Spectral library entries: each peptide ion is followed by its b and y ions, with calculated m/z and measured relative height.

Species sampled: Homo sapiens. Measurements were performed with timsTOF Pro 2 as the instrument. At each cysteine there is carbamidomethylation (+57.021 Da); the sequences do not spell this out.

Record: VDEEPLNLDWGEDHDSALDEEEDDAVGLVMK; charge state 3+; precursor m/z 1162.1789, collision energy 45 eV
(1401.606 | 100) "y_25^2"
(986.944 | 96) "y_18^2"
(377.222 | 81) "y_3"
(547.327 | 72) "y_5"
(1076.529 | 70) "y_10"
(1458.148 | 70) "y_26^2"
(473.188 | 66) "b_4"
(1230.529 | 64) "y_22^2"
(961.906 | 61) "b_17^2"
(1137.489 | 57) "y_21^2"
(1018.448 | 54) "b_18^2"
(1334.614 | 40) "y_12"
(910.452 | 36) "b_8"
(683.325 | 34) "b_6"
(1506.674 | 29) "y_27^2"
(1211.558 | 16) "b_10"

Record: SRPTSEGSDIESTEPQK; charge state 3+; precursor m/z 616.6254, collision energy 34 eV
(372.224 | 100) "y_3"
(658.315 | 91) "b_6"
(818.389 | 89) "y_7"
(917.396 | 68) "b_9"
(602.314 | 65) "y_5"
(623.781 | 57) "b_12^2"
(1030.480 | 55) "b_10"
(1159.523 | 54) "b_11"
(689.346 | 47) "y_6"
(1046.500 | 42) "y_9"
(529.273 | 32) "b_5"

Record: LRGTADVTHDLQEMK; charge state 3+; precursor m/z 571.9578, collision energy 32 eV
(713.394 | 100) "b_7"
(718.860 | 91) "b_13^2"
(533.767 | 81) "b_10^2"
(654.339 | 78) "b_12^2"
(450.716 | 72) "y_7^2"
(590.309 | 66) "b_11^2"
(357.201 | 64) "b_7^2"
(476.254 | 63) "b_9^2"
(784.380 | 60) "b_14^2"
(250.153 | 59) "b_5^2"
(501.240 | 53) "y_8^2"
(614.326 | 53) "b_6"
(307.666 | 51) "b_6^2"
(550.774 | 48) "y_9^2"
(648.339 | 48) "y_5"
(499.299 | 44) "b_5"
(608.287 | 44) "y_10^2"
(900.424 | 43) "y_7"
(407.196 | 42) "y_3"
(278.153 | 41) "y_2"
(535.254 | 40) "y_4"
(1066.528 | 39) "b_10"
(722.840 | 37) "y_13^2"
(814.442 | 35) "b_8"
(763.365 | 25) "y_6"
(1179.612 | 14) "b_11"

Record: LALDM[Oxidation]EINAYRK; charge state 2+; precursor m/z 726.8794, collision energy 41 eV
(413.239 | 100) "b_4"
(651.357 | 90) "y_5"
(689.317 | 44) "b_6"
(893.484 | 37) "y_7"
(537.314 | 36) "y_4"
(1339.667 | 35) "y_11"
(987.482 | 33) "b_9"
(764.441 | 30) "y_6"
(1155.546 | 21) "y_9"
(466.277 | 11) "y_3"
(1040.519 | 6) "y_8"
(1268.630 | 5) "y_10"

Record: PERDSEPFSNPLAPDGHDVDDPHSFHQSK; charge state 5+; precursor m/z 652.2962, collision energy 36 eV
(406.183 | 100) "b_7^2"
(1001.456 | 88) "y_18^2"
(714.305 | 71) "b_6"
(484.241 | 66) "y_8^2"
(733.363 | 66) "y_6"
(435.714 | 50) "y_7^2"
(706.315 | 48) "y_12^2"
(909.396 | 44) "y_16^2"
(234.145 | 43) "y_2"
(944.914 | 42) "y_17^2"
(648.802 | 41) "y_11^2"
(498.231 | 41) "b_4"
(1045.458 | 40) "b_9"
(1197.528 | 37) "y_10"
(383.204 | 37) "b_3"
(580.254 | 37) "b_10^2"
(811.358 | 37) "b_7"
(855.392 | 37) "b_16^2"
(523.233 | 36) "b_9^2"
(585.263 | 35) "b_5"
(1159.501 | 35) "b_10"
(958.427 | 33) "b_8"
(646.331 | 29) "y_5"
(967.474 | 28) "y_8"
(499.262 | 27) "y_4"
(803.356 | 27) "y_14^2"
(227.103 | 26) "b_2"
(870.422 | 17) "y_7"
(1088.483 | 17) "b_20^2"
(1082.501 | 16) "y_9"
(541.754 | 4) "y_9^2"